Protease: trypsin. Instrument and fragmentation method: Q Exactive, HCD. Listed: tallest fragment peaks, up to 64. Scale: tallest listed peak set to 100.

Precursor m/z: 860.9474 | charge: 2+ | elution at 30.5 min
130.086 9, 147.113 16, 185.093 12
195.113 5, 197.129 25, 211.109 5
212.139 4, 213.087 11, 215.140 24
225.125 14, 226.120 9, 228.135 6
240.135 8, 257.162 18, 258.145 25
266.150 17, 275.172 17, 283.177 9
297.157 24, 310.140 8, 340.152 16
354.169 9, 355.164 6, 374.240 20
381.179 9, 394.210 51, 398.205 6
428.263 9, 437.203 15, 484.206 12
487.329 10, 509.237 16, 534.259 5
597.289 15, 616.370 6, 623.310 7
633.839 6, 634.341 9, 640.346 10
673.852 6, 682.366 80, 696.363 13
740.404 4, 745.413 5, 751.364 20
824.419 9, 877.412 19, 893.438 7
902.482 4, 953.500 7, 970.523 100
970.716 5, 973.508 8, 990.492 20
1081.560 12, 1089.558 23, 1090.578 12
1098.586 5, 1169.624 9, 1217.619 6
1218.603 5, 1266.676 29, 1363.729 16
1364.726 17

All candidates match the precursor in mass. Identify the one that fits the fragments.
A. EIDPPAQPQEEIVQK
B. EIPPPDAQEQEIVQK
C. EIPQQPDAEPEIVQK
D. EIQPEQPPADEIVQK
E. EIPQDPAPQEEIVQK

EIDPPAQPQEEIVQK, option A.

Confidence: 99%
Matched peaks:
ion	m/z
y1-NH3	130.086
y1	147.113
internal DP-CO	185.093
internal PP	195.113
internal DP	213.087
a2	215.140
b2-H2O	225.125
internal QP	226.120
internal VQ	228.135
y2-H2O	257.162
y2-NH3	258.145
internal PPA	266.150
y2	275.172
internal PAQ	297.157
internal DPP	310.140
b3-H2O	340.152
internal PQE	355.164
y3	374.240
internal DPPA	381.179
internal PPAQ	394.210
b4-H2O	437.203
internal PQEE	484.206
y4	487.329
b5-H2O	534.259
internal PQEEI	597.289
y5	616.370
b6	623.310
y11++	633.839
y11++ iso1	634.341
y12-NH3++	673.852
y12++	682.366
internal PQEEIV	696.363
y6	745.413
b7	751.364
y8-NH3	953.500
y8	970.523
y9-NH3	1081.560
y9	1098.586
y10	1169.624
y11	1266.676
y12	1363.729
y12 iso1	1364.726